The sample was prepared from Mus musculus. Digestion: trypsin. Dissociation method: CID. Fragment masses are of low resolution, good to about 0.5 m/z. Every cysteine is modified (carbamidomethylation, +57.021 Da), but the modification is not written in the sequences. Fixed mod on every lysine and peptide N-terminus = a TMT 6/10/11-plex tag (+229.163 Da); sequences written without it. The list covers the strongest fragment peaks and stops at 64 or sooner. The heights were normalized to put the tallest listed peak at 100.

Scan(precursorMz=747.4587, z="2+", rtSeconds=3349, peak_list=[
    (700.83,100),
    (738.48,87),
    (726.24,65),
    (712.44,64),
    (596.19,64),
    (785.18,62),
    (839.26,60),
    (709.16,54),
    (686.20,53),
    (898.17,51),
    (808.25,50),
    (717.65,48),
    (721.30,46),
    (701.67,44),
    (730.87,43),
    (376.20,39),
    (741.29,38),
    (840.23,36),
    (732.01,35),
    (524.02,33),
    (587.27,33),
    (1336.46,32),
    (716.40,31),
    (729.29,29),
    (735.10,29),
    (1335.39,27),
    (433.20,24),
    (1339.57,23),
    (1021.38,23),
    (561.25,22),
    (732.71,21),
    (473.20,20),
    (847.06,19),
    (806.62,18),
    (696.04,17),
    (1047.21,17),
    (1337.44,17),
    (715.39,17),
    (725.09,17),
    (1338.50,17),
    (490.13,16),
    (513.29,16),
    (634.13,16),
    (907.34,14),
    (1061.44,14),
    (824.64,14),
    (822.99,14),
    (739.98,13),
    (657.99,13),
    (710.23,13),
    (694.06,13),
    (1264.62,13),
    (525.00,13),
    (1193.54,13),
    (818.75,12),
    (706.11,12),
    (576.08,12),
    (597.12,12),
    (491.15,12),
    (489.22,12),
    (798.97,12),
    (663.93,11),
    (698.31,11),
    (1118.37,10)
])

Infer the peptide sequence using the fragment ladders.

Converting the precursor at m/z 747.4587 (2+) to neutral mass gives 1492.903 Da.

y ladder as read from the C-terminus, with water plus a proton (19.018) as the base:
y1 376.20: +357.18 = K(+229.16)
y2 433.20: +57.00 = G
y3 596.19: +162.99 = Y
y4 709.16: +112.97 = L/I
y5 808.25: +99.09 = V
y6 907.34: +99.09 = V
y7 1021.38: +114.04 = N
What is left from the last y ion to MH+: 472.53 = a gap, perhaps D + Q, or E + N, or G + W, or R + S, after taking off the terminal +229.16

b series (read from the N-terminus; start 1.007, a proton):
b? 473.20: +472.19 = a gap, perhaps D + Q, or E + N, or G + W, or R + S, after taking off the terminal +229.16
b? 587.27: +114.07 = N
b? 686.20: +98.93 = V
b? 785.18: +98.98 = V
b? 898.17: +112.99 = L/I
b? 1061.44: +163.27 = Y
b? 1118.37: +56.93 = G
Remaining mass between the last b ion and MH+ - H2O: 357.53 = K(+229.16)

Putting the steps together: [gap 472.19]NVVLYGK. This is not a full sequence. L = Leu or Ile.

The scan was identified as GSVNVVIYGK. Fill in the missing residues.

(tmt)-GSV weighs 472.285, for the gap of 472.19.
Total: 1492.902 Da calculated, 1492.903 Da from the precursor.

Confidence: 0.99
Identified fragments: 738.48 precursor-H2O 2+, 596.19 y3, 785.18 b6, 709.16 y4, 686.20 b5, 898.17 b7, 808.25 y5, 376.20 y1, 587.27 b4, 433.20 y2, 1021.38 y7, 473.20 b3, 907.34 y6, 1061.44 b8, 710.23 y4 iso1, 597.12 y3 iso1, 1118.37 b9